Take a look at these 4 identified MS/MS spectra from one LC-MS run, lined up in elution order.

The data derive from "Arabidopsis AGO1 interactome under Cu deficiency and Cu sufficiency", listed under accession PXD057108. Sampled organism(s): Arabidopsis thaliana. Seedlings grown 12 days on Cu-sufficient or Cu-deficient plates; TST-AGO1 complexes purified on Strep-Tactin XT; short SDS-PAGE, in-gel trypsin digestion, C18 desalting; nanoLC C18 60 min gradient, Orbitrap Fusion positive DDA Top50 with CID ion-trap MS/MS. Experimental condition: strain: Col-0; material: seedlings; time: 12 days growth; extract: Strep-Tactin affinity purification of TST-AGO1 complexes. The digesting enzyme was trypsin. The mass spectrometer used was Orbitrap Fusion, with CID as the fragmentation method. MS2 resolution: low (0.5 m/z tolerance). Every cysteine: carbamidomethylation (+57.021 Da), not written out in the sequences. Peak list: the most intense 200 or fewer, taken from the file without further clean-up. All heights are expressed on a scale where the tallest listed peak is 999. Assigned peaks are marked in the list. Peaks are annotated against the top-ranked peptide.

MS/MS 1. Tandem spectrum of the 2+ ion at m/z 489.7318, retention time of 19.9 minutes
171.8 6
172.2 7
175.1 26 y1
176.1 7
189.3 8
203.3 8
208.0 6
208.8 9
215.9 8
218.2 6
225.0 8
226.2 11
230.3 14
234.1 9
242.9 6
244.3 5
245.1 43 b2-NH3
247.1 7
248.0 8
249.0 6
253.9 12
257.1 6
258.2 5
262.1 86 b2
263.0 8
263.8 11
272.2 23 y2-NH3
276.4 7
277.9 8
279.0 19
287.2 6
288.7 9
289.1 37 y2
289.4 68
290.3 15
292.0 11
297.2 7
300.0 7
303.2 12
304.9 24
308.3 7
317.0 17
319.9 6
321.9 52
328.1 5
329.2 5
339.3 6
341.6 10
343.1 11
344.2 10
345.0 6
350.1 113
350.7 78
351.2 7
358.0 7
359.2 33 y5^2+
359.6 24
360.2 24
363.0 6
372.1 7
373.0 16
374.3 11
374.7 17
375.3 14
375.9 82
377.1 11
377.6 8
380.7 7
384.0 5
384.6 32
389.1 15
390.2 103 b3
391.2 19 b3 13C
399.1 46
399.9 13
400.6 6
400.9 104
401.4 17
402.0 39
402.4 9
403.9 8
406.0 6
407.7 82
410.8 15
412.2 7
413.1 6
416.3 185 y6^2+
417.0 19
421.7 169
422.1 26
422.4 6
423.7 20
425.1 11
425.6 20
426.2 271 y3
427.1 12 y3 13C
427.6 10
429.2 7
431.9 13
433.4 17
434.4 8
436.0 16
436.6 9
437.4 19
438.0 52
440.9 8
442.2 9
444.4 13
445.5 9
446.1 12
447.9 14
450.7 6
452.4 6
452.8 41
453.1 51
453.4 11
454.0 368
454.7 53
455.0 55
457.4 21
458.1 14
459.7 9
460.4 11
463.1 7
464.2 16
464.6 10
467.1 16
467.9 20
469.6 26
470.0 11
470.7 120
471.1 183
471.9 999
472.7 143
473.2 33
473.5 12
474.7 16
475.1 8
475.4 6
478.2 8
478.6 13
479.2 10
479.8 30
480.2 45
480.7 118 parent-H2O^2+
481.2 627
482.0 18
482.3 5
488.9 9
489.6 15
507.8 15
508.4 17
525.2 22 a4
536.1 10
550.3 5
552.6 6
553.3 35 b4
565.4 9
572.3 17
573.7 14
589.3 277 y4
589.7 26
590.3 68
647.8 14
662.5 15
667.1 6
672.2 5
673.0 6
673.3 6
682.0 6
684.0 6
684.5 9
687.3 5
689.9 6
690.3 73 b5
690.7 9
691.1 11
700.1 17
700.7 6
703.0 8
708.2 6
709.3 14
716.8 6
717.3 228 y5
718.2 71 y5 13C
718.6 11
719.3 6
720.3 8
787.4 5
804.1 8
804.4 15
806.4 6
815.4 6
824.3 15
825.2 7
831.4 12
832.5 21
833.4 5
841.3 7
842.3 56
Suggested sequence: FNQYHNR (prob. 0.99)
Bonds covered: 6 of 6 | Order taken from the database: none

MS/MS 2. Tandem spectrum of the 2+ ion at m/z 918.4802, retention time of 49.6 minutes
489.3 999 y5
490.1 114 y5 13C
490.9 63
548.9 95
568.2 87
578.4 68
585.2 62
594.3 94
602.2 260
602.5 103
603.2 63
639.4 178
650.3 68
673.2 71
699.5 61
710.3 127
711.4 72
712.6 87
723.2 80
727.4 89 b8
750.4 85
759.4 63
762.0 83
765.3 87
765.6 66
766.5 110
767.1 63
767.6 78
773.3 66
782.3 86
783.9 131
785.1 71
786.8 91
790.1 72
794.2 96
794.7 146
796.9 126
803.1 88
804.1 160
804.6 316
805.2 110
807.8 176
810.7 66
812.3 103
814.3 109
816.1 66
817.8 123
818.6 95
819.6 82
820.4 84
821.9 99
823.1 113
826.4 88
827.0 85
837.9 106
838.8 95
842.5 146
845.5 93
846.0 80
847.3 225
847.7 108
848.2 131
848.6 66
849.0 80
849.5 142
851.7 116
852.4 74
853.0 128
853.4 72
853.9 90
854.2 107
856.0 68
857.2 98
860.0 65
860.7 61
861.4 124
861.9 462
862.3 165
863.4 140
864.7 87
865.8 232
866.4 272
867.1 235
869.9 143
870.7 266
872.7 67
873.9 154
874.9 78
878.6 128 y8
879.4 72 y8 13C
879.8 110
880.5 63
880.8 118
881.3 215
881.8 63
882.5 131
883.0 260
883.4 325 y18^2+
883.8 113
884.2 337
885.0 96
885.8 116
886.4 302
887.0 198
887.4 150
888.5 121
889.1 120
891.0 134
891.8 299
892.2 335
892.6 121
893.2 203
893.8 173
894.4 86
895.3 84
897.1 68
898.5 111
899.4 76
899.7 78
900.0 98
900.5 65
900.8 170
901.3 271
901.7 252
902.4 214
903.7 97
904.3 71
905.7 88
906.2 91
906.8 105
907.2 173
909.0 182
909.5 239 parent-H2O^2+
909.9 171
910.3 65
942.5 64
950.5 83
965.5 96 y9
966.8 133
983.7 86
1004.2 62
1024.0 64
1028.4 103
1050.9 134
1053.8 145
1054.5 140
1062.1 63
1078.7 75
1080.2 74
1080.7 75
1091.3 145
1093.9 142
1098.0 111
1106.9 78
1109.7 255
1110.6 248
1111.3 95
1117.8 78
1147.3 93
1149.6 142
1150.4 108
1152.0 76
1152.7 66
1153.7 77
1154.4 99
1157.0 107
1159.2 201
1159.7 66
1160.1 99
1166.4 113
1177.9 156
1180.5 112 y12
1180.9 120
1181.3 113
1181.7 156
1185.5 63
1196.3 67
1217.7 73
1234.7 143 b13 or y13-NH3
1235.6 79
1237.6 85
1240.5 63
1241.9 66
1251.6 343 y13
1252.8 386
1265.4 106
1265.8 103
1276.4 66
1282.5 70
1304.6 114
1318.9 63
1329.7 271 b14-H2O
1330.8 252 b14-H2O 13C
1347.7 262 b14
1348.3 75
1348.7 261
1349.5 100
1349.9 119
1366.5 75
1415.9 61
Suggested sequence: AQANSIAAGSSLYLPGSTK (prob. 0.90)
Bonds covered: 7 of 18 | Order taken from the database: Q2-I6, G9-S10, L12-L14, P15-K19

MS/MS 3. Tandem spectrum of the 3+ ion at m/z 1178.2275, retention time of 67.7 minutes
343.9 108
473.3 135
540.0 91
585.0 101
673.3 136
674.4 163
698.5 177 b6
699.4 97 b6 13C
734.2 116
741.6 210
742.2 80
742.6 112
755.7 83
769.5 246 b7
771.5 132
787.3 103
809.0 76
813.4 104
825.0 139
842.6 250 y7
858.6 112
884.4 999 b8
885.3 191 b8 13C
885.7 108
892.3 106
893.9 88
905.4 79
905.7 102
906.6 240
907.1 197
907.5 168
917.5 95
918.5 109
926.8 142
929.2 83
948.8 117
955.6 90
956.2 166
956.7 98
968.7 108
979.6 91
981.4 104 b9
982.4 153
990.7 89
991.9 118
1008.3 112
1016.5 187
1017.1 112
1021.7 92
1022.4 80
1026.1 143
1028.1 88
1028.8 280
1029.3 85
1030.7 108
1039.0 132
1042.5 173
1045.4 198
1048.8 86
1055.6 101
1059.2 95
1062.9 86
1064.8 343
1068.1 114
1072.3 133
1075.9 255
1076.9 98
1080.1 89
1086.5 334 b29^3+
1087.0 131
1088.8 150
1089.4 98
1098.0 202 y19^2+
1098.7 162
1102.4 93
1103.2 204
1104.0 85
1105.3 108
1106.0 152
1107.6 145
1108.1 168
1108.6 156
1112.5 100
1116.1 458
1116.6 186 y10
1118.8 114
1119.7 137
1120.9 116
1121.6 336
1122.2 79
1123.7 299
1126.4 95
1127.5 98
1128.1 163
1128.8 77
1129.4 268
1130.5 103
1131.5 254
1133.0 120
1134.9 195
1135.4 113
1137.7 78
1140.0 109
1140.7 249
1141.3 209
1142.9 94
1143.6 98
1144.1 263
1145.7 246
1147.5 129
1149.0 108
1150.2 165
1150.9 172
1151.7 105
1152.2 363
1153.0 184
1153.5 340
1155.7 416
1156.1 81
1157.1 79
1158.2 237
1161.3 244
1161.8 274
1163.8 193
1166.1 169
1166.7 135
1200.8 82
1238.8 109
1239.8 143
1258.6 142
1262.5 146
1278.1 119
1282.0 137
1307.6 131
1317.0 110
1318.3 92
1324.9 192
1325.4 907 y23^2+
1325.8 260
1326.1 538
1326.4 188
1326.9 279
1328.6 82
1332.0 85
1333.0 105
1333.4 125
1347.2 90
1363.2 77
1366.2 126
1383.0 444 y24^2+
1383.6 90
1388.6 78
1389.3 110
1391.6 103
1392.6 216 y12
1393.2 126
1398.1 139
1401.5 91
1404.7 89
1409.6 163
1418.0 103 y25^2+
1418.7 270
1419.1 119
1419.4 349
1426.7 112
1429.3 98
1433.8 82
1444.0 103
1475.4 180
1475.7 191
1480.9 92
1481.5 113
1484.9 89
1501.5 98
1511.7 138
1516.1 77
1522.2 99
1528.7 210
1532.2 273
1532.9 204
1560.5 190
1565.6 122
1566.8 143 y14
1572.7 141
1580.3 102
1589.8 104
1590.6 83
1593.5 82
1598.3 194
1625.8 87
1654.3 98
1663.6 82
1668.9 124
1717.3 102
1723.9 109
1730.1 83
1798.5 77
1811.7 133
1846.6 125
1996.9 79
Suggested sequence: KVEDLLADPENNEWSLLSSEFCGGTHITNTR (prob. 0.90)
Bonds covered: 10 of 30 | Order taken from the database: K1-L6, E10-N12, E13-L17, E20-F21, C22-G24, T25-N29, T30-R31

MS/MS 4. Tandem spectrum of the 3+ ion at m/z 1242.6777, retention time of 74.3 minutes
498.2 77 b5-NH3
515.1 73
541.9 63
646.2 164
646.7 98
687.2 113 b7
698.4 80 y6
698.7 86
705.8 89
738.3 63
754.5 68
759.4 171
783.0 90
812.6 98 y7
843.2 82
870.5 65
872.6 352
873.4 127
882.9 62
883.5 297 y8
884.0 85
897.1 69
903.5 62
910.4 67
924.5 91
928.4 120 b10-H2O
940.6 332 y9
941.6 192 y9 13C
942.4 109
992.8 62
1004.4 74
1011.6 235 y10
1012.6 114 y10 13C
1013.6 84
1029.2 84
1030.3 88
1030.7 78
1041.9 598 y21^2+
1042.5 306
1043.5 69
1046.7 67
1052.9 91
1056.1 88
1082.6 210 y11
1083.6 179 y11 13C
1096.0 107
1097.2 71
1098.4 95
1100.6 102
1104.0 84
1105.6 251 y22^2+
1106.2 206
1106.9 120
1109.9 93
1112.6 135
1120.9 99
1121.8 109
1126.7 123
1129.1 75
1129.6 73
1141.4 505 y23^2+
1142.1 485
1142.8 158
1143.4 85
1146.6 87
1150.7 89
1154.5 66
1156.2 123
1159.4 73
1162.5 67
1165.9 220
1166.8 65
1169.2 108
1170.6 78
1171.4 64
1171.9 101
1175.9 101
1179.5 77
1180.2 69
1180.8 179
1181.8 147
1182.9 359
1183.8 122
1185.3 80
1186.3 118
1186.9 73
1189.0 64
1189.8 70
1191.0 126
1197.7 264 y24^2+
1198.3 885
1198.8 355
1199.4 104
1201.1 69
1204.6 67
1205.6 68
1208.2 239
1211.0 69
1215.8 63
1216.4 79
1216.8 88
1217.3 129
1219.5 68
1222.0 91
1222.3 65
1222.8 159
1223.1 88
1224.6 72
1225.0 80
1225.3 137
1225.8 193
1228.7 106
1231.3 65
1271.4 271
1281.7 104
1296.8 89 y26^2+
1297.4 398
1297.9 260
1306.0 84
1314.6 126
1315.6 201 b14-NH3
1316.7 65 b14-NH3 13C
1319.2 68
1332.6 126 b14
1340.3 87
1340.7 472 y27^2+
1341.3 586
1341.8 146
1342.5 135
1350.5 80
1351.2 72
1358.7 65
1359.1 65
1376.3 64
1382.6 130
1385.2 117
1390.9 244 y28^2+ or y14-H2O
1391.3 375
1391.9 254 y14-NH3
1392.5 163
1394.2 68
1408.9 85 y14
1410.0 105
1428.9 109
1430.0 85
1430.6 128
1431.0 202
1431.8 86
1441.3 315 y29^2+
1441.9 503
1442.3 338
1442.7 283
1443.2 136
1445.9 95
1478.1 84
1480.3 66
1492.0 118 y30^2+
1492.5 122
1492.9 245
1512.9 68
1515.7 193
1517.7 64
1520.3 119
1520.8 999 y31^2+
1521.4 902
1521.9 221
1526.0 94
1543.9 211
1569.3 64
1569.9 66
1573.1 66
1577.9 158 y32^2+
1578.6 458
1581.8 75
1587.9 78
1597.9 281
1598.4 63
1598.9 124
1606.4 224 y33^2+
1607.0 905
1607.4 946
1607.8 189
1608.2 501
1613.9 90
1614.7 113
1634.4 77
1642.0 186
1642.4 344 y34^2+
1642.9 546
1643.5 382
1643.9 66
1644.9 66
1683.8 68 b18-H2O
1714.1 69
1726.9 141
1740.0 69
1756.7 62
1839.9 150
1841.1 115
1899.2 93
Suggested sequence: TNDLAGDGTTTSVVLAQGFIAEGVKVVAAGANPVLITR (prob. 0.90)
Bonds covered: 19 of 37 | Order taken from the database: T1-L4, G18-V24, K25-V27, P33-R38